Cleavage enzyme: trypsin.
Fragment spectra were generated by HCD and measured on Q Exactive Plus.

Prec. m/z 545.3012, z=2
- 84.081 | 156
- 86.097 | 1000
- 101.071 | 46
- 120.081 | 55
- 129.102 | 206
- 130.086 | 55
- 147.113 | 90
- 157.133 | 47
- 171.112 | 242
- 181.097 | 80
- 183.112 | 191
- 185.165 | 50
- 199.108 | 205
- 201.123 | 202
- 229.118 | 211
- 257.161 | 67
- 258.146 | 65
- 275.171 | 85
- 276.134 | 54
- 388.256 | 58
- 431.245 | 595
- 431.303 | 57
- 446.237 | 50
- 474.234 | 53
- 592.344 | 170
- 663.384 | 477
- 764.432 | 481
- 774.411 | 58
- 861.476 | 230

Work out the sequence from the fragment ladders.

Charge 2+ and m/z 545.3012 put the neutral mass of the precursor at 1088.588 Da.

y series, C-terminal end first, starting from the mass of water plus a proton (19.018):
y1 147.113: +128.095 = K
y2 275.171: +128.058 = Q
y3 388.256: +113.085 = L/I
y5 592.344: +204.088 = tentatively F + G, order unknown
y6 663.384: +71.040 = A
y7 764.432: +101.048 = T
y8 861.476: +97.044 = P
Last y ion to MH+: 228.12 = tentatively D + L/I, or E + V, order unknown

Reading, N- to C-terminus: <gap 228.12>PTA<gap 204.088>LQK (unresolved stretches are given as masses). Leu and Ile weigh the same, so both are written L.

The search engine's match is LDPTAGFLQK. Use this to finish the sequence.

228.12: LD, 228.111 by calculation
204.088: GF, 204.090 by calculation
The peptide's calculated mass is 1088.587 Da.

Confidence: 0.99
Fragment assignments: 86.097: L/I immonium, 431.245: y8 2+, 764.432: y7, 663.384: y6, 171.112: int PT-CO, 861.476: y8, 229.118: b2, 129.102: y1-H2O, 199.108: int PT, 201.123: a2, 592.344: y5, 84.081: K-NH3 immonium, 147.113: y1, 275.171: y2, 181.097: int PT-H2O, 257.161: y2-H2O, 258.146: y2-NH3, 388.256: y3, 120.081: F immonium, 130.086: y1-NH3, 276.134: int AGF, 474.234: int PTAGF, 446.237: int GFLQ, 101.071: Q immonium